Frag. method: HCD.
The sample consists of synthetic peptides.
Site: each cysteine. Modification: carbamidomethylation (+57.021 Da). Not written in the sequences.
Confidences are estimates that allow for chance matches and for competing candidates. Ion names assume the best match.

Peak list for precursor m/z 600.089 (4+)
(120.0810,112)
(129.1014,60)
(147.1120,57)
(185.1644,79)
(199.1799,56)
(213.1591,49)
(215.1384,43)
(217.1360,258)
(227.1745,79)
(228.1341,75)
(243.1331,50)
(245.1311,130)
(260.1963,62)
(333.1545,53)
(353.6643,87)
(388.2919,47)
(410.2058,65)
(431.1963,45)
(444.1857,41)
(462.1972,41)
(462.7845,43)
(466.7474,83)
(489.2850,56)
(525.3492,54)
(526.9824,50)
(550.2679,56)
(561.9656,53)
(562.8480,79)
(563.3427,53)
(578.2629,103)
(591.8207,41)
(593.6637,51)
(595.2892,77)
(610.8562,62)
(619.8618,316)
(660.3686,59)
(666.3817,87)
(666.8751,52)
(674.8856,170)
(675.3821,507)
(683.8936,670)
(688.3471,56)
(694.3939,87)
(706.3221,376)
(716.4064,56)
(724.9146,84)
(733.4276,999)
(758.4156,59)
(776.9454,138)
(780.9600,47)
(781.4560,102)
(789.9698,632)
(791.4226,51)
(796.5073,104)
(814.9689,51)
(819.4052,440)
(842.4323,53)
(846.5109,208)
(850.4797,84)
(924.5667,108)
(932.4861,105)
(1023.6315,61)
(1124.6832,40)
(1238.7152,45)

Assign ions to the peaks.
120.0810 -> imm(F), 129.1014 -> y1-H2O, 147.1120 -> y1, 185.1644 -> int(LV-CO), 199.1799 -> int(IL-CO), 213.1591 -> int(LV), 215.1384 -> int(TI), 217.1360 -> a2, 227.1745 -> int(IL), 228.1341 -> int(VQ), 243.1331 -> int(LE), 245.1311 -> b2, 260.1963 -> y2, 333.1545 -> int(GFQ), 388.2919 -> y3, 431.1963 -> b4, 462.1972 -> int(EGFQ), 462.7845 -> y8++, 489.2850 -> y13+++, 525.3492 -> y4, 526.9824 -> y14+++, 550.2679 -> a5, 562.8480 -> y10++, 578.2629 -> b5, 610.8562 -> y11-H2O++, 619.8618 -> y11++, 674.8856 -> y12-H2O++, 683.8936 -> y12++, 706.3221 -> b6, 724.9146 -> y13-NH3++, 733.4276 -> y13++, 780.9600 -> y14-H2O++, 781.4560 -> y14-NH3++, 789.9698 -> y14++, 796.5073 -> y7, 819.4052 -> b7, 846.5109 -> y15++, 924.5667 -> y8, 932.4861 -> b8, 1023.6315 -> y9, 1124.6832 -> y10, 1238.7152 -> y11

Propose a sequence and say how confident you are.
MLEGFQILVQNTVQGTIHKIK
How sure: confident, 99%

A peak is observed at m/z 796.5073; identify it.
The identity of the m/z 796.5073 peak is y7: the last 7 residues (GTIHKIK), charge 1+.

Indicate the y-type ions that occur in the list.
y1, y2, y3, y4, y7, y8, y9, y10, y11, y12, y13, y14 and y15.

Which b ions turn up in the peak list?
b2, b4, b5, b6, b7 and b8.